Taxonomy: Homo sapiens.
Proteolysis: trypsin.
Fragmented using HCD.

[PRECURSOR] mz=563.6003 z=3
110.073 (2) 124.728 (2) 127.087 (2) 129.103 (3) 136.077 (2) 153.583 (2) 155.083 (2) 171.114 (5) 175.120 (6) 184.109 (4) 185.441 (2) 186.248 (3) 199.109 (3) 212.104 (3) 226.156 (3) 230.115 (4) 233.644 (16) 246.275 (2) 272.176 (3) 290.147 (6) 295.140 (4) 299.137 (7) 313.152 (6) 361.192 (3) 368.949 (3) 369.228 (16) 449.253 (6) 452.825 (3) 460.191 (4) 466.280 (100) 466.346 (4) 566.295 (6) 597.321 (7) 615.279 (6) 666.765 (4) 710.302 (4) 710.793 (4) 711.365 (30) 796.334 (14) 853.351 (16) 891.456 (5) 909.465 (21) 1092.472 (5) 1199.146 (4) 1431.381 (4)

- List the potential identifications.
  AGTSSQTM[Oxidation]PTNMPPPR
Estimated probability: 99%

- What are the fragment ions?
  y4 466.280, y6 711.365, y8 909.465, y3 369.228, y4^2+ 233.644, y5 597.321, b4-H2O 299.137, y4-NH3 449.253, internal-PTN 313.152, b7-H2O 615.279, y1 175.120, internal-PT-CO 171.114, y8-H2O 891.456, b11 1092.472, b3 230.115, internal-PTN-H2O 295.140, internal-M[Oxidation]PTN 460.191, y2 272.176, b3-H2O 212.104, internal-PT 199.109

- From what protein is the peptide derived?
  Mediator of RNA polymerase II transcription subunit 14 (MED14, O60244), residues 1147 to 1162.